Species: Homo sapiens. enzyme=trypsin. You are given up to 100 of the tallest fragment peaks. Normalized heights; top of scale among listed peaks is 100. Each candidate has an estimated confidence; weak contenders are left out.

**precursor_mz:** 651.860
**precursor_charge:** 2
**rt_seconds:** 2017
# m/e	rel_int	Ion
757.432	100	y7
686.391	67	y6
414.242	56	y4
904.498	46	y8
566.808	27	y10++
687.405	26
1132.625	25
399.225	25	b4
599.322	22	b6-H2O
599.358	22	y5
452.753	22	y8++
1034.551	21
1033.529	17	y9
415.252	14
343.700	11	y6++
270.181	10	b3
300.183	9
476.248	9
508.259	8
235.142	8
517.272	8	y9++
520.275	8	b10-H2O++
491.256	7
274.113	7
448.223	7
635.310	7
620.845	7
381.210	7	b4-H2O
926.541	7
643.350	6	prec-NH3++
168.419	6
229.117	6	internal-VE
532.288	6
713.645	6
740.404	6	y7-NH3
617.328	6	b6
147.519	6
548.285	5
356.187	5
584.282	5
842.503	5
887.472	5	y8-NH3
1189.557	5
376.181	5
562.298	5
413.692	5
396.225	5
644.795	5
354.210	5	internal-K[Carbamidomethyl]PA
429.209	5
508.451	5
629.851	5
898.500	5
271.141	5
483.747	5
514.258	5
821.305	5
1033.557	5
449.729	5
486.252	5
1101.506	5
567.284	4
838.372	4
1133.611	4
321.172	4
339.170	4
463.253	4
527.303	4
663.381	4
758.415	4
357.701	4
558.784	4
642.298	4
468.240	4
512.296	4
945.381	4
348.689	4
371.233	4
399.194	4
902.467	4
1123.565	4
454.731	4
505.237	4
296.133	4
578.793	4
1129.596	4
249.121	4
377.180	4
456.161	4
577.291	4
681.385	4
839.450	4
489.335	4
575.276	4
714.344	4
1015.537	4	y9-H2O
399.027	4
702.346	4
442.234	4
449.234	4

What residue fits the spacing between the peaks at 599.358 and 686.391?
Gap 87.033: serine (S), residue mass 87.032.

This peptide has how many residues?
The peptide has 12 residues.

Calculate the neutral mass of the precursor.
The m/z less the proton mass (1.00728), all multiplied by 2, is 1301.705 Da.

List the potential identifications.
GIVEFASK[Carbamidomethyl]PAAR
Certainty: probable

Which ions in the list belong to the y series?
y4, y5, y6, y7, y8, y9 and y10.